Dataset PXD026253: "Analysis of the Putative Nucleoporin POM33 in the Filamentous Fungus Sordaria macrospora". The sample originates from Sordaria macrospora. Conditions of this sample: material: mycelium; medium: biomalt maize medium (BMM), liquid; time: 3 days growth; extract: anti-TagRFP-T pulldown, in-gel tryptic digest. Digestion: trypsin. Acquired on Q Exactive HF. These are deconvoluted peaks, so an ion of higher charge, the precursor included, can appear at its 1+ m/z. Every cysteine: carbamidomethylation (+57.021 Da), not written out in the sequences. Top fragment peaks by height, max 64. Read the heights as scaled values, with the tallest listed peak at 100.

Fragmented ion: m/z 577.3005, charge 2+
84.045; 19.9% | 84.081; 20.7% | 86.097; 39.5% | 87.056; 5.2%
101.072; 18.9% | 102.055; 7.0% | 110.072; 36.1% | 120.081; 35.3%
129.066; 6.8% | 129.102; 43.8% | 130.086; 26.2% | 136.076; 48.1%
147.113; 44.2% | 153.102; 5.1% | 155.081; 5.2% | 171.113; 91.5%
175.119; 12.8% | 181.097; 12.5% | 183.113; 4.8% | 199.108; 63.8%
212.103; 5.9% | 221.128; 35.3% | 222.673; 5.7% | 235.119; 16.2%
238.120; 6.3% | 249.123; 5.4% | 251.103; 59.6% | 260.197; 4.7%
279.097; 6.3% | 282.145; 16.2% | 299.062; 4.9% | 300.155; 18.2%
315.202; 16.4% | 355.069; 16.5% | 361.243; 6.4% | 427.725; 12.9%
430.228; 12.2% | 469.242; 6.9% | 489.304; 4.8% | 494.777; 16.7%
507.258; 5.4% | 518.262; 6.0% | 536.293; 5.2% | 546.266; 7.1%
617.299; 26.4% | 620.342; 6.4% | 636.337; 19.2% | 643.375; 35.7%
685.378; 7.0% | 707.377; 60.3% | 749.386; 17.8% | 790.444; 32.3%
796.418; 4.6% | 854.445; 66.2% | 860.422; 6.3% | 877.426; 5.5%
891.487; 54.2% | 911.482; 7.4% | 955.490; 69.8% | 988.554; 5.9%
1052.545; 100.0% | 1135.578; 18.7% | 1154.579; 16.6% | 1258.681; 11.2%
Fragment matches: 147.11 is y1+; 260.20 is y2+; 361.24 is y3+; 489.30 is y4+; 636.34 is y5+; 707.38 is y6+; 854.45 is y7+; 427.73 is y7++; 955.49 is y8+; 1052.55 is y9+; 199.11 is b2+; 300.16 is b3+; 518.26 is b5+; 129.10 is y1-H2O+; 130.09 is y1-NH3+; 643.38 is y6-CH4SO+; 790.44 is y7-CH4SO+; 891.49 is y8-CH4SO+; 469.24 is y8-H2O++; 181.10 is b2-H2O+; 282.15 is b3-H2O+; 171.11 is a2+; 221.13 is internal TF-CO; 249.12 is internal TF; 84.05 is imm Q-NH3; 84.08 is imm K-NH3; 86.10 is imm L/I; 101.07 is imm Q; 120.08 is imm F
Peptide: TPTFAM(ox)QTLK (secure, 99%)
Modified residues: oxidation on M6
Formula: C51H84N12O16S
Calculated mass: 1152.5849 Da
Error: +1.3 ppm
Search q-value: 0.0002
Protein's organism: Sordaria macrospora
Neutral mass: 1152.586 Da
Residues whose order the peaks leave open: none